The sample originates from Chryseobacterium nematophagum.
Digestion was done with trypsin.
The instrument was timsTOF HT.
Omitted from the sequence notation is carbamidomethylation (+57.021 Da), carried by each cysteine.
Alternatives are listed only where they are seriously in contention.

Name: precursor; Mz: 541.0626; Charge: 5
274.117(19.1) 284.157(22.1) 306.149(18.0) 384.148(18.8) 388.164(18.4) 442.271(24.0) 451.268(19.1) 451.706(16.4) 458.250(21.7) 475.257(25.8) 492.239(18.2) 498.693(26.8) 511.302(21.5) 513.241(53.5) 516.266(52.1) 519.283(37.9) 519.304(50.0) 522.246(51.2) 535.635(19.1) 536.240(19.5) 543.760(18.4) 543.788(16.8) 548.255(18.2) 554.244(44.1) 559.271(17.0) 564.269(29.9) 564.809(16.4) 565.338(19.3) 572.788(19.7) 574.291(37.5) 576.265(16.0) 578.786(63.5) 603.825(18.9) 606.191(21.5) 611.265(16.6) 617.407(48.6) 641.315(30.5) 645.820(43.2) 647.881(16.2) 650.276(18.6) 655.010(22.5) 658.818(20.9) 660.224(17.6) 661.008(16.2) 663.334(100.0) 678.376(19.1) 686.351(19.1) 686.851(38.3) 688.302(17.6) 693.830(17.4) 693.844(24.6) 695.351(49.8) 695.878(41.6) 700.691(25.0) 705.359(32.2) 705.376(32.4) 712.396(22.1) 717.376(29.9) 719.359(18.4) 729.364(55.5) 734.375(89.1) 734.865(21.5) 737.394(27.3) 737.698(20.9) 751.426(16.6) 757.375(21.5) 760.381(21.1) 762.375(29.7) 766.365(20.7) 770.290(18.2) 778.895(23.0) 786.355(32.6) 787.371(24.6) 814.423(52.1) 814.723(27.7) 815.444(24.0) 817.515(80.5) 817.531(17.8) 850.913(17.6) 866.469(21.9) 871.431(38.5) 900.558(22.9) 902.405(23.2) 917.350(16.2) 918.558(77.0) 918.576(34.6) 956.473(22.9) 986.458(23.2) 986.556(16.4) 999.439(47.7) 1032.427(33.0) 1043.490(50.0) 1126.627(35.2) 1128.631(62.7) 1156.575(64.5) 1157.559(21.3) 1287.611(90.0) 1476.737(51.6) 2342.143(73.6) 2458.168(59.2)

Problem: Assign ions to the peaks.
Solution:
492.24: y23^5
513.24: y9-H2O^2
516.27: y4
522.25: y9^2
578.79: y10^2
663.33: y5
693.84: y12^2
729.36: y13^2
734.38: y6
762.38: y21^3
778.90: y14^2
871.43: y7
986.46: y8
1032.43: b10
1043.49: y9
1156.58: y10
1287.61: y11
2342.14: y22

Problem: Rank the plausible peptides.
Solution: MIDGGEADDKIVAVMIGDHAFGHFR
Posterior probability: 99%